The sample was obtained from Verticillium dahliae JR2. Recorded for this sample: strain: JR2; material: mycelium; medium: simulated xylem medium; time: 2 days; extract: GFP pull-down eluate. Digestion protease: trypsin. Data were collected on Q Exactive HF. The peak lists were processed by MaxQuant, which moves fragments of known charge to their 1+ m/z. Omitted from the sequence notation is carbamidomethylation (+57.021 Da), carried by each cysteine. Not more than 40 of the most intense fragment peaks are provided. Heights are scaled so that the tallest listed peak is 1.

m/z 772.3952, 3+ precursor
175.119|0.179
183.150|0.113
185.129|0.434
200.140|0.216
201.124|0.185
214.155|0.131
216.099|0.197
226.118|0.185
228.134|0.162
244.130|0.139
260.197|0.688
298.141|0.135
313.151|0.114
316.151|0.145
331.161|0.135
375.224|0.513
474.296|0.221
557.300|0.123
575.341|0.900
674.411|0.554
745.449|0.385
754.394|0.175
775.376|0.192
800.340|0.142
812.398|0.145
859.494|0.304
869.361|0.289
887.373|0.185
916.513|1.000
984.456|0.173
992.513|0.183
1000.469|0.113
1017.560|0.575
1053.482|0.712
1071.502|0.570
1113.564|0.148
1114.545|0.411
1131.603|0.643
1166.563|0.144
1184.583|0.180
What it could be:
1. AISDKPAEDGSLNTGNAVTVDLK - confident
Modified residues: none
Calculated monoisotopic mass: 2314.1652 Da
Error: -0.6 ppm
Matched intensity: 78%
Bond coverage: 12 of 22
Protein's organism: Verticillium dahliae
Precursor neutral mass: 2314.164 Da
Peptide ends: one end was not made by the enzyme
Residues the ladder does not order: A1-I2, S3-S11, L22-K23
Interpreted peaks:
175.119|0.179 unknown
183.150|0.113 unknown
185.129|0.434 b2
200.140|0.216 LN-CO internal
201.124|0.185 IS internal
214.155|0.131 unknown
216.099|0.197 NT internal
226.118|0.185 unknown
228.134|0.162 LN internal
244.130|0.139 DK internal
260.197|0.688 y2
298.141|0.135 PAE internal
313.151|0.114 SDK-H2O internal
316.151|0.145 ISD internal
331.161|0.135 SDK internal
375.224|0.513 y3
474.296|0.221 y4
557.300|0.123 y11-H2O^2
575.341|0.900 y5
674.411|0.554 y6
745.449|0.385 y7
754.394|0.175 unknown
775.376|0.192 unknown
800.340|0.142 unknown
812.398|0.145 unknown
859.494|0.304 y8
869.361|0.289 unknown
887.373|0.185 unknown
916.513|1.000 y9
984.456|0.173 unknown
992.513|0.183 unknown
1000.469|0.113 unknown
1017.560|0.575 y10
1053.482|0.712 b11-H2O
1071.502|0.570 b11
1113.564|0.148 y22-H2O^2
1114.545|0.411 unknown
1131.603|0.643 y11
1166.563|0.144 b12-H2O
1184.583|0.180 b12